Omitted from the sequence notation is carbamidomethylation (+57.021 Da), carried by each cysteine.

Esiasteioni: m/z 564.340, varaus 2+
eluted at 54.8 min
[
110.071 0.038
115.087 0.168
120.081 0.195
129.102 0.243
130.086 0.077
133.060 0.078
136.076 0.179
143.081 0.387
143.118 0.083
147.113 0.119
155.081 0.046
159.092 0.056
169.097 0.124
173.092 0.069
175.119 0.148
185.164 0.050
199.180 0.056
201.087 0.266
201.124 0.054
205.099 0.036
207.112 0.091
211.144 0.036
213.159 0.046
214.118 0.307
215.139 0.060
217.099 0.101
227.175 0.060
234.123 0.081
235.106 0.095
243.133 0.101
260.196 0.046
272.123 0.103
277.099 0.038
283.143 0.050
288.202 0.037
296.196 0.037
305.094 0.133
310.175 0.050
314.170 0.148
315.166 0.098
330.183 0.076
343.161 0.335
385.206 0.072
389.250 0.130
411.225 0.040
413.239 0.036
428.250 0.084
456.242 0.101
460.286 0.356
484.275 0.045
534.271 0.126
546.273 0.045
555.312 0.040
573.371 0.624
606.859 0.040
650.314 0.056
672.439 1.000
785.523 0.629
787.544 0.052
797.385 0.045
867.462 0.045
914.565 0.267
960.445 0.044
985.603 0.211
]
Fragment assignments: 115.09 -> a2, 143.08 -> b2, 155.08 -> int. AT-H2O, 173.09 -> int. AT, 175.12 -> y1, 185.16 -> int. IV-CO, 201.09 -> int. AE, 213.16 -> int. IV, 214.12 -> b3, 215.14 -> int. TL, 243.13 -> int. EI, 272.12 -> int. AAE, 288.20 -> y2, 314.17 -> int. AEI, 315.17 -> a4, 343.16 -> b4, 385.21 -> int. AAEI, 389.25 -> y3, 413.24 -> int. AEIV, 428.25 -> a5, 456.24 -> b5, 460.29 -> y4, 555.31 -> b6, 573.37 -> y5, 672.44 -> y6, 785.52 -> y7, 914.57 -> y8, 985.60 -> y9
Candidate peptides:
1) AAAEIVLATLR [99%]
Chemical formula: C50H90N14O15
Monoisotopic mass: 1126.6710 Da
Matched intensity: 68%
Bonds covered: 9 of 10
From protein: ADP-ribose glycohydrolase MACROD1 (MACROD1, Q9BQ69)
Residues: 278-288
Species: Homo sapiens
Precursor neutral mass: 1126.665 Da
Order not fixed by the main ion series: none

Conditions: The sample is from Homo sapiens. Precursors were fragmented using HCD.